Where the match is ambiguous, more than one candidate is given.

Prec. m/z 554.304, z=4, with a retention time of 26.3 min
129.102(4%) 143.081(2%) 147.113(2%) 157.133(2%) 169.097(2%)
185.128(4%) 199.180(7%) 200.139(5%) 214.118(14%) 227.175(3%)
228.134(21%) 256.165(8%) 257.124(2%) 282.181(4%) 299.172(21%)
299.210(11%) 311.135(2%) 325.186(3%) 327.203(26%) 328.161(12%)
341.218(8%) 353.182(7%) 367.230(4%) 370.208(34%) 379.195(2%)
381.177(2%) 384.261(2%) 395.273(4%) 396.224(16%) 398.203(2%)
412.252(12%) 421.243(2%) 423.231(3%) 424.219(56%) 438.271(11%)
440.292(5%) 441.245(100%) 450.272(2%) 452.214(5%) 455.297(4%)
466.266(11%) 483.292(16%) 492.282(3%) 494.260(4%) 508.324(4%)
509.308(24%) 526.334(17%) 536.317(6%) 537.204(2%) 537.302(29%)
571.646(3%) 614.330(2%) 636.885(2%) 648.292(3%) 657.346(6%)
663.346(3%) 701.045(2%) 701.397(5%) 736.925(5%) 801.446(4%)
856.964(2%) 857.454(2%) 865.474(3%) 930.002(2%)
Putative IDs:
1. LLEEQEAEASRKAEEIIKK, 90%
Elemental formula: C95H164N26O34; Theoretical neutral mass: 2213.1903 Da; Share of listed intensity explained: 7%; Cleavages seen: 8 of 18; Protein match: ATP synthase subunit b (atpF, B2UNX8); Protein positions: 103-121; Species: Akkermansia muciniphila; Order taken from the database: A7-E8, A9-K18
Fragment ions:
  147.113 y1
  636.885 y11^2
  736.925 y13^2
  801.446 y14^2
  865.474 y15^2
  930.002 y16^2
  663.346 y17^3
  701.045 y18^3
  227.175 b2
  129.102 y1-18
  856.964 y15-17^2
  199.180 a2

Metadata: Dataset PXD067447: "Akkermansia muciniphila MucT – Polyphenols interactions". Source species: Akkermansia muciniphila ATCC BAA-835. The sample: strain: MucT (ATCC BAA-835); material: cells; medium: basal medium; treatment: vehicle control; time: 21 h. Peptides were generated by digestion with trypsin. The instrument was Orbitrap Exploris 480, and the fragmentation method was HCD.